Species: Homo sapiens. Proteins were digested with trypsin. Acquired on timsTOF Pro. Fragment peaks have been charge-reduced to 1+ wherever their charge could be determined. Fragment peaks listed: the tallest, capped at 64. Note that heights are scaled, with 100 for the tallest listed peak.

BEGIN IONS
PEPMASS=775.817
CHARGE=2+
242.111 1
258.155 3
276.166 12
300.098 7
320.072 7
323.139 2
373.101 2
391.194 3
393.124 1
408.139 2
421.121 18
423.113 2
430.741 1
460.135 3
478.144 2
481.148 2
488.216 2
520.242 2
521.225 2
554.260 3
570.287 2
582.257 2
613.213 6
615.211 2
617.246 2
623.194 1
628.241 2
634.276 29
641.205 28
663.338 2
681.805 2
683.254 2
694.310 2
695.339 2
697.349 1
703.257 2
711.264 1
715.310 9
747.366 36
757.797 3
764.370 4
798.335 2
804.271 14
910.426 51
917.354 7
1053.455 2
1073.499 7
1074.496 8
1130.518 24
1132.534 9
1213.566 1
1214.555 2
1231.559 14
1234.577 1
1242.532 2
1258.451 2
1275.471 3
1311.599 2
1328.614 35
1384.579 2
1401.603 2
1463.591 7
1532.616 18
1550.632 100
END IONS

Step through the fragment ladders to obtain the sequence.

Neutral precursor mass: 1549.619 Da, from m/z 775.817 at charge 2+.

y series, read from the C-terminus, beginning at water plus a proton (19.018):
y2 276.166: +257.148 = a gap, perhaps E + K, or R + T
y3 391.194: +115.028 = D
y4 520.242: +129.048 = E
y5 634.276: +114.034 = N
y6 747.366: +113.090 = L/I
y7 910.426: +163.060 = Y
y8 1073.499: +163.073 = Y
y9 1130.518: +57.019 = G
y10 1231.559: +101.041 = T
y11 1328.614: +97.055 = P
Gap from the last y ion to MH+: 222.01 = C(+119.00)

We read the b series from the N-terminus, starting from a proton (1.007):
b(n) 320.072: +319.065 = a gap (residues unknown)
b(n) 421.121: +101.049 = T
b(n) 478.144: +57.023 = G
b(n) 641.205: +163.061 = Y
b(n) 804.271: +163.066 = Y
b(n) 917.354: +113.083 = L/I
b(n) 1275.471: +358.117 = a gap (residues unknown)
Mass difference, last b ion to MH+ minus H2O: 257.15 = a gap, perhaps E + K, or R + T

That gives C[Cysteinyl]PTGYYLNED[gap 257.148]; these steps do not settle the rest. Leu and Ile weigh the same, so both are written L.

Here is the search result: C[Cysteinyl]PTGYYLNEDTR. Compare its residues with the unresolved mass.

The gap of 257.148 is TR, calculated 257.149.
Calculated mass 1549.618 Da; observed 1549.619 Da.

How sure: highly likely
Explained peaks: 258.155 [y(2)-18], 276.166 [y(2)], 320.072 [b(2)], 391.194 [y(3)], 393.124 [a(3)], 421.121 [b(3)], 460.135 [b(4)-18], 478.144 [b(4)], 520.242 [y(4)], 554.260 [int YYLN], 582.257 [int PTGYY], 613.213 [a(5)], 617.246 [y(5)-17], 623.194 [b(5)-18], 634.276 [y(5)], 641.205 [b(5)], 695.339 [int PTGYYL], 747.366 [y(6)], 804.271 [b(6)], 910.426 [y(7)], 917.354 [b(7)], 1073.499 [y(8)], 1074.496 [y(8) isotope], 1130.518 [y(9)], 1213.566 [y(10)-18], 1231.559 [y(10)], 1258.451 [b(10)-17], 1275.471 [b(10)], 1311.599 [y(11)-17], 1328.614 [y(11)], 1550.632 [p]